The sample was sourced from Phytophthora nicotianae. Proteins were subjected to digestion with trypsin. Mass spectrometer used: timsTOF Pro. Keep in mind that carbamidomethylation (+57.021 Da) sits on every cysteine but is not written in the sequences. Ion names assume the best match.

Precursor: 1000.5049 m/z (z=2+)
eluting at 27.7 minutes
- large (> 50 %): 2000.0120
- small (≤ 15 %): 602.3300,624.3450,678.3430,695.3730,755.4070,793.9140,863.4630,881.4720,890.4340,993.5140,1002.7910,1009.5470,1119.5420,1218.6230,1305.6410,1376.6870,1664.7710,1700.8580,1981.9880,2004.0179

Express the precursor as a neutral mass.
M = (m/z − 1.00728) × 2 = 1998.995 Da.

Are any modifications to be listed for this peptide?
None to report.

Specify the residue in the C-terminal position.
Arginine (R).

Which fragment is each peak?
y5	602.33
y8 +SSN	890.43
y10 +QT	1119.54
y11 +V	1218.62
y12 +S	1305.64
y13 +A	1376.69
y15++ +PL	793.91
y16 +N	1700.86
b6	624.35
b7 +A	695.37
b9 +SV	881.47
b10 +Q	1009.55
b7-NH3	678.34
b9-H2O	863.46
precursor	2000.01

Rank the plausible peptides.
1. LADNPLASVQTSSNDAQIR (near certain, 99%)